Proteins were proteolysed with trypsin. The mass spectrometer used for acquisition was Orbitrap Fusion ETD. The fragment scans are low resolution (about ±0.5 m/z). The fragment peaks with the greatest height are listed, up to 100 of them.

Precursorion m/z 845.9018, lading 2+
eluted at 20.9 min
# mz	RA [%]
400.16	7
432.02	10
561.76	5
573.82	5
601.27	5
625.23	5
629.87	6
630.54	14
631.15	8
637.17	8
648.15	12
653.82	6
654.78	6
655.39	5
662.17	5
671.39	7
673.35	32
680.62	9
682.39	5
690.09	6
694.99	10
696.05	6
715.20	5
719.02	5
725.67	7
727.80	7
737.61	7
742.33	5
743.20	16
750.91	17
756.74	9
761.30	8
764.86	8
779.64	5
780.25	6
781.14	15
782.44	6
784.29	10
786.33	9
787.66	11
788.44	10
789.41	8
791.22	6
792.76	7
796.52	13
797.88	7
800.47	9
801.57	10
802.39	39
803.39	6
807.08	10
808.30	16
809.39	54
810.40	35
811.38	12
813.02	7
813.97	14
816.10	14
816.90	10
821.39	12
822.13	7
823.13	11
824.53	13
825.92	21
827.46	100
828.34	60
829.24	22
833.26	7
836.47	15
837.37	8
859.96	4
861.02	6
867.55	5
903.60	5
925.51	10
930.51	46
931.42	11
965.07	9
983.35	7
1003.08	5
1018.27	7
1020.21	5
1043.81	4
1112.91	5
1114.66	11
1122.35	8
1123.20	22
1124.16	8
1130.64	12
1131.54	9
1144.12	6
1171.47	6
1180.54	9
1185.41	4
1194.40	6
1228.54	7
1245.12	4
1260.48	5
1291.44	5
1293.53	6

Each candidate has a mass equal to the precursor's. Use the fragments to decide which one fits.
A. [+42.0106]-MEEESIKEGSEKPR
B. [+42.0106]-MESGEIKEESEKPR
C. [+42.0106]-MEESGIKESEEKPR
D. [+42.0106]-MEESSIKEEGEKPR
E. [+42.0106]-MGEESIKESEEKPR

A, [+42.0106]-MEEESIKEGSEKPR. The b and y ions that match come to 13 for A, 5 for B, 6 for C, 7 for D and 3 for E.

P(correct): 99%
Peak assignments: 930.51 y8; 802.39 y7; 673.35 y6; 743.20 b6-H2O; 630.54 y11++; 1130.64 y10; 648.15 b5; 931.42 y8 isotope; 694.99 y12++; 432.02 b3; 1131.54 y10 isotope; 761.30 b6; 400.16 y3; 803.39 y7 isotope; 1291.44 b11; 655.39 y6-H2O